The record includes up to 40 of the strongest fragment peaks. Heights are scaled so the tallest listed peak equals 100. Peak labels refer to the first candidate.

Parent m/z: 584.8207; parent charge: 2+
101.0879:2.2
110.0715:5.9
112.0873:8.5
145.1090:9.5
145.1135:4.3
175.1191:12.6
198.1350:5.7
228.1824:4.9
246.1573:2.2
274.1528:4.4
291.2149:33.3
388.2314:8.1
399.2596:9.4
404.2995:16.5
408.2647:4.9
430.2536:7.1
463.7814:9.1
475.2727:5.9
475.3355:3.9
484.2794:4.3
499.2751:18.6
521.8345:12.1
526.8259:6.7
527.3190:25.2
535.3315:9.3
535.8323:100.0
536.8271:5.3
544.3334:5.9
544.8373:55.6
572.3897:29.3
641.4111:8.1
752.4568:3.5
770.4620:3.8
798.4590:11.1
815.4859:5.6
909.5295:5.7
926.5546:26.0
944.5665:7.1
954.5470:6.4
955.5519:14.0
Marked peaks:
* 535.83 = parent-H3PO4++
* 291.21 = y1+
* 572.39 = y4+
* 499.28 = b3-H3PO4+
* 404.30 = y2+
* 145.11 = whole tag
* 399.26 = y6-H3PO4++
* 112.09 = Imm-R-NH3
* 641.41 = y5-H3PO4+
* 430.25 = b2+
* 274.15 = b1+
* 475.34 = y3+
* 246.16 = a1+
Top candidate: [iTRAQ4plex]-ERS[Phospho]PALK[iTRAQ4plex] (confidence 99%)
Error: +1.0 ppm
Bonds covered: 6 of 6
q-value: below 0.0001
From protein: Thyroid hormone receptor-associated protein 3 (Thrap3, Q569Z6)
Residues: 246-252
Organism: Mus musculus
Observed mass: 1167.627 Da
Residues whose order the peaks leave open: none

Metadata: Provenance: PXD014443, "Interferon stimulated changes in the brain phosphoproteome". Organism: Mus musculus. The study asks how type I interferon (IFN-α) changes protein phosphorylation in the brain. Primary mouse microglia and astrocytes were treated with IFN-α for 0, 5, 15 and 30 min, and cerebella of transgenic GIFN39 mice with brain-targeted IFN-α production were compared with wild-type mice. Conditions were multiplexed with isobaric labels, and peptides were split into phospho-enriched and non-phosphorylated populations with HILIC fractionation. Experimental condition: material: primary astrocytes; extract: singly phosphorylated peptides; fraction: 2. Digested with trypsin. These spectra were measured on Q Exactive.